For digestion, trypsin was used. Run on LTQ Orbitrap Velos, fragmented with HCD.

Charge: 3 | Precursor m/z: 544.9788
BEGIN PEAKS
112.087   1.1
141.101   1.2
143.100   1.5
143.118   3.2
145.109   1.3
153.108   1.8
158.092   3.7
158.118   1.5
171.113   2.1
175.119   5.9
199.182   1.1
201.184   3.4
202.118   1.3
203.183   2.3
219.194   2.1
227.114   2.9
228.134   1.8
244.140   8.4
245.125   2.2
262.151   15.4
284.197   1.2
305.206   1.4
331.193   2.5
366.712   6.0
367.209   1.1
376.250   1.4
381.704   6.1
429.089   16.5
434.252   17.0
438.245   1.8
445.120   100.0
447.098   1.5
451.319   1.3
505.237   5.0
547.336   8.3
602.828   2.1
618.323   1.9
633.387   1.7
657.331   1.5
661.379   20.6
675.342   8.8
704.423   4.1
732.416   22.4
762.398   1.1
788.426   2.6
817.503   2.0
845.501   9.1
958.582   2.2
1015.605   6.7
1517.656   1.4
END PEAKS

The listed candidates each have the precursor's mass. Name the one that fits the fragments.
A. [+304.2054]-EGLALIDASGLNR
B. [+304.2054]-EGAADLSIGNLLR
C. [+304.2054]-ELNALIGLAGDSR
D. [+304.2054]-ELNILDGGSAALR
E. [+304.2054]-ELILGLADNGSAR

[+304.2054]-ELNALIGLAGDSR, option C. b and y ion matches: 2 for A, 2 for B, 13 for C, 4 for D and 3 for E.

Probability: 0.99
Ion assignments: 175.119 [y(1)], 262.151 [y(2)], 505.237 [y(5)], 618.323 [y(6)], 675.342 [y(7)], 788.426 [y(8)], 434.252 [b(1)], 547.336 [b(2)], 661.379 [b(3)], 732.416 [b(4)], 845.501 [b(5)], 958.582 [b(6)], 1015.605 [b(7)], 158.092 [y(1)-NH3], 244.140 [y(2)-H2O], 245.125 [y(2)-NH3], 657.331 [y(7)-H2O], 633.387 [a(3)], 704.423 [a(4)], 817.503 [a(5)], 143.118 [int. IG-CO], 171.113 [int. IG], 228.134 [int. LN], 284.197 [int. LIG], 112.087 [immonium R-NH3]